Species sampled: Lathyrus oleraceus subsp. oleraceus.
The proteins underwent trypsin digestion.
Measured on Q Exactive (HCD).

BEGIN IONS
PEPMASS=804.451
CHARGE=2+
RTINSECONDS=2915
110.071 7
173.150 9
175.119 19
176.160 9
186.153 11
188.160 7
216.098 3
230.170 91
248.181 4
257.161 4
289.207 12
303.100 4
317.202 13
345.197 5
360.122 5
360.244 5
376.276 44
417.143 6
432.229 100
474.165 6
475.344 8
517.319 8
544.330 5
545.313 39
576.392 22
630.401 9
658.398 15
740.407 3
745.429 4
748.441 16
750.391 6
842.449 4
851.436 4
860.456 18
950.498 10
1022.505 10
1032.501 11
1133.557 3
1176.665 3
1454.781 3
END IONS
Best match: [+229.1629]-SDLISDGDTVK[+229.1629]
Confidence: confident
Matched intensity: 76% | Protein: ATP-dependent (S)-NAD(P)H-hydrate dehydratase (KIW84_014939, A0A9D5H090) | Location: 268-278 | Protein's organism: Pisum sativum | Neutral mass: 1606.887 Da
Interpreted peaks: y1 = 376.276 | y2 = 475.344 | y3 = 576.392 | y5 = 748.441 | y7 = 950.498 | y9 = 1176.665 | b1 = 317.202 | b2 = 432.229 | b3 = 545.313 | b4 = 658.398 | b5 = 745.429 | b6 = 860.456 | b8 = 1032.501 | b9 = 1133.557 | b6-H2O = 842.449 | a1 = 289.207 | a3 = 517.319 | a4 = 630.401 | whole tag = 230.170